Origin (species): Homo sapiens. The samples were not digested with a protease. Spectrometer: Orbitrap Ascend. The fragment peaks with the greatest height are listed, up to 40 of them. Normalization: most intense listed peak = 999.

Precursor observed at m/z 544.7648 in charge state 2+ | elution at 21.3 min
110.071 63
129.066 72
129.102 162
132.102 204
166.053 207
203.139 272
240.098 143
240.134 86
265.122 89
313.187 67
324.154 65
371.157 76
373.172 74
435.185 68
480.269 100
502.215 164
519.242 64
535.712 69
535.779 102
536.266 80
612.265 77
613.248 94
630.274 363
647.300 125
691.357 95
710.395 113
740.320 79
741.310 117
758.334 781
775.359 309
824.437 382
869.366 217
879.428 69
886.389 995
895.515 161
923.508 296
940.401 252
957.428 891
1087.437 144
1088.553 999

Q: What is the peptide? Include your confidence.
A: KEDEQQQAL
Estimated probability: 99%

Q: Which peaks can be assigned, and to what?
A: b7 at 886.389, b8 at 957.428, b6 at 758.334, b5 at 630.274, y2 at 203.139, b8-17 at 940.401, b7-17 at 869.366, y1 at 132.102, b4 at 502.215, b6-17 at 741.310, b5-17 at 613.248, b2-18 at 240.134, b6-18 at 740.320, b5-18 at 612.265, b6-17^2+ at 371.157, b3 at 373.172, b7-17^2+ at 435.185, y3-18 at 313.187

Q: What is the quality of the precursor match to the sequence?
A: Calculated m/z: 544.7646; error: +0.4 ppm.